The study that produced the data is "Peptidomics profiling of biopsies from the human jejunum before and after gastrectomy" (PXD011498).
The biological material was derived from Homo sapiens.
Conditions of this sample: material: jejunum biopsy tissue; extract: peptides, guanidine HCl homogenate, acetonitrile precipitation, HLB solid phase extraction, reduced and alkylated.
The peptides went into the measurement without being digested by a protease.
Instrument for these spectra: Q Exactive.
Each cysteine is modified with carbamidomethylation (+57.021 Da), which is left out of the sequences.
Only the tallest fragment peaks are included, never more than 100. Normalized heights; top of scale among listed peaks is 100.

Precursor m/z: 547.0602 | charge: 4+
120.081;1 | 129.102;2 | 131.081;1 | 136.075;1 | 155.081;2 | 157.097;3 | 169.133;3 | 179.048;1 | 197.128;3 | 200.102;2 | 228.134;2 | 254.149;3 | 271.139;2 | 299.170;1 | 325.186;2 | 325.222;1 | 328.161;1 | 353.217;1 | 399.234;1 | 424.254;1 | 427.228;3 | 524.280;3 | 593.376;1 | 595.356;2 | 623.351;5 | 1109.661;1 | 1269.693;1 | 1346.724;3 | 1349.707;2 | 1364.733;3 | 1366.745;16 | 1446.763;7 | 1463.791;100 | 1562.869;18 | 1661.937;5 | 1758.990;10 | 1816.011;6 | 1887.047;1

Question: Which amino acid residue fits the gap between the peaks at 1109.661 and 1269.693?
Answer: The residue matching the gap of 160.032 is cysteine (C) with carbamidomethylation, residue mass 160.031.

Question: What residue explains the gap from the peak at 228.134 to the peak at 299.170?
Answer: That is a gap of 71.036, so it matches alanine (A) (residue mass 71.037).

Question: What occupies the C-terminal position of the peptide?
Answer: V = valine.

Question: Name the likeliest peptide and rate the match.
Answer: VGAAAGPVVPPCPGRIRHFKV
Reliability: very strong, 99%

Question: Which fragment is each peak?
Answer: {"y12+": 1463.791, "y13+": 1562.869, "y11+": 1366.745, "y15+": 1758.990, "y12-NH3+": 1446.763, "y16+": 1816.011, "b8+": 623.351, "y14+": 1661.937, "internal GPV": 254.149, "b7+": 524.280, "b6+": 427.228, "b2+": 157.097, "y3++": 197.128, "b3+": 228.134, "internal GP": 155.081, "internal GAA": 200.102, "internal GAAA": 271.139, "internal AGPV": 325.186, "a8+": 595.356, "a2+": 129.102, "y17+": 1887.047, "a6+": 399.234, "internal GPVV": 353.217, "y10+": 1269.693, "b4+": 299.170, "y9+": 1109.661, "imm(F)": 120.081}